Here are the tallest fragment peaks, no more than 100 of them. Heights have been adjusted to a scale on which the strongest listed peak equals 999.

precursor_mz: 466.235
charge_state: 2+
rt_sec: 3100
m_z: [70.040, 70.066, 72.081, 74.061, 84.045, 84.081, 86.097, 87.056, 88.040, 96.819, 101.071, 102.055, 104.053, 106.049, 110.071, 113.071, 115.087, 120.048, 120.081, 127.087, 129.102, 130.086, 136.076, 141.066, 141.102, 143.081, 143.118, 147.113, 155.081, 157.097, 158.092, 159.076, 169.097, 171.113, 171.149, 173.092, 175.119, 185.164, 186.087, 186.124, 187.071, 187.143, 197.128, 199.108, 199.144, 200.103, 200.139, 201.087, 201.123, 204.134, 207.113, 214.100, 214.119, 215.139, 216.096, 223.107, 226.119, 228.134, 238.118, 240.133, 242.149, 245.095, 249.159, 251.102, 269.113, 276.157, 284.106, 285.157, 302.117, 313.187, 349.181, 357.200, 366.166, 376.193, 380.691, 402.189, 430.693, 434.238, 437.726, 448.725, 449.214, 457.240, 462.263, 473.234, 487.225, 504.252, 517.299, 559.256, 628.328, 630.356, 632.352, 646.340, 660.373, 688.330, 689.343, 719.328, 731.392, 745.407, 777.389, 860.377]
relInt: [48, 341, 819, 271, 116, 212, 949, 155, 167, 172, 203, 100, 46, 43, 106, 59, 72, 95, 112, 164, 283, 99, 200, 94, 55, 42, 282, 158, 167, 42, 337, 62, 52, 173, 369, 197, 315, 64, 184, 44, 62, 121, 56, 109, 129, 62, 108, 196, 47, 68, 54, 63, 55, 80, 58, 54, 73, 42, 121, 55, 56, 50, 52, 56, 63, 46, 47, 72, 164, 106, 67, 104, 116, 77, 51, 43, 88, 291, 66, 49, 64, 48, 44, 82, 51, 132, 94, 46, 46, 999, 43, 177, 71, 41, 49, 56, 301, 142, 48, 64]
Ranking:
* GPM[Oxidation]PALSSR, probable, 95%
Mods: oxidation on M3; Molecular formula: C38H66N12O13S; Explained intensity: 31%; Bond coverage: 6 of 8; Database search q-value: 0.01; Order not fixed by the main ion series: P4-A5
Explained peaks: imm P = 70.066, imm L/I = 86.097, imm M = 104.053, a2 = 127.087, b2 = 155.081, y1-NH3 = 158.092, y1 = 175.119, b3-CH4SO = 238.118, b3-H2O = 284.106, b3 = 302.117, y3 = 349.181, parent-CH4SO^2 = 434.238, y8^2 = 437.726, y4 = 462.263, y6 = 630.356, y7 = 777.389

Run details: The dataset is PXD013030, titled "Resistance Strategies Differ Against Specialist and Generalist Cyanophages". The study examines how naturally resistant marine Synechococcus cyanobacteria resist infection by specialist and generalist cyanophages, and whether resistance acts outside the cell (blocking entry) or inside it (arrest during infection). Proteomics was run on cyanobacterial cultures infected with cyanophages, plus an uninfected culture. Experimental condition: organism: Synechococcus; treatment: cyanophage infection. Proteolysis: trypsin. Fragmentation was carried out by HCD, with Q Exactive as the instrument.